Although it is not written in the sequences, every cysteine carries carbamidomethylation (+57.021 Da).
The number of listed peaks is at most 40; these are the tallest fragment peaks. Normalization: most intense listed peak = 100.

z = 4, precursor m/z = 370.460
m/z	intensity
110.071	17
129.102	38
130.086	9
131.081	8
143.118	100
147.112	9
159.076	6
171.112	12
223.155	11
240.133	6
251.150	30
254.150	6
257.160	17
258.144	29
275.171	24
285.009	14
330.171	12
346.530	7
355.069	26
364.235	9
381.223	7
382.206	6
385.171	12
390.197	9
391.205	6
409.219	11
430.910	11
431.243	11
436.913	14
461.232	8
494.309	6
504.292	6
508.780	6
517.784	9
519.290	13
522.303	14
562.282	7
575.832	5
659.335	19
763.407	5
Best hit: GIGTLHLKPTAN[Deamidated]QK
Assignment confidence: good
Modifications: deamidation on N12
Monoisotopic mass: 1477.8253 Da
Species: Homo sapiens
Observed mass: 1477.811 Da
Residues the ladder does not order: G1-I2, G3-T4, H6-K8
What each peak is:
- 147.112: y1+
- 275.171: y2+
- 390.197: y3+
- 461.232: y4+
- 562.282: y5+
- 659.335: y6+
- 330.171: y6++
- 519.290: y9++
- 346.530: y9+++
- 575.832: y10++
- 436.913: y12+++
- 171.112: b2+
- 129.102: y1-H2O+
- 130.086: y1-NH3+
- 257.160: y2-H2O+
- 258.144: y2-NH3+
- 143.118: a2+
- 131.081: internal GT-CO
- 159.076: internal GT
- 223.155: internal LH-CO
- 251.150: internal LH
- 364.235: internal LHL
- 385.171: internal PTAN[Deamidated]
- 409.219: internal GTLH
- 110.071: immonium H

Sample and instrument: Organism of origin: Homo sapiens. Digested with trypsin. The data were collected using HCD fragmentation.